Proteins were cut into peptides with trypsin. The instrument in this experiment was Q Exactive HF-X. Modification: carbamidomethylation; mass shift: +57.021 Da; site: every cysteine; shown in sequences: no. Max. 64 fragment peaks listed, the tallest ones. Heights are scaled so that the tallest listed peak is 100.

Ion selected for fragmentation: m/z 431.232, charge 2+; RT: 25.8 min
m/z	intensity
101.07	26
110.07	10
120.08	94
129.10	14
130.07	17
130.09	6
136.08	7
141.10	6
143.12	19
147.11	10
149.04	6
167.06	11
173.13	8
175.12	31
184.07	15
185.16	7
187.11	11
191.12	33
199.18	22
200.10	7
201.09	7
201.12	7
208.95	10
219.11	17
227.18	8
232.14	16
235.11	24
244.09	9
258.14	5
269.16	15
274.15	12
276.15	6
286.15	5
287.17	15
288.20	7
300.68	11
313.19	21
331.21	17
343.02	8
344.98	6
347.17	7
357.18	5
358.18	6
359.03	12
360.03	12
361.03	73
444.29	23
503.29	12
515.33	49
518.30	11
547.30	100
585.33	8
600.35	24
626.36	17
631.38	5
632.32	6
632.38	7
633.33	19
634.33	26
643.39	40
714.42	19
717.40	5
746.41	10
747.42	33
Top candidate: GSGIPFQR (0.90)
Formula: C38H60N12O11; Calculated mass: 860.4505 Da; Share of listed intensity explained: 26%; Backbone bonds with an ion: 3 of 7
What each peak is: imm(Q) 101.07, imm(F) 120.08, y1 175.12, b3-H2O 184.07, internal SGI 258.14, y4++ 274.15, y2-NH3 286.15, y4 547.30, y6 717.40
Likely also present: FAQALVGR/2 at m/z 431.25, with b2 219.11, y2 232.14, y3 331.21, b3 347.17, y4 444.29, y5 515.33, y6 643.39, y7 714.42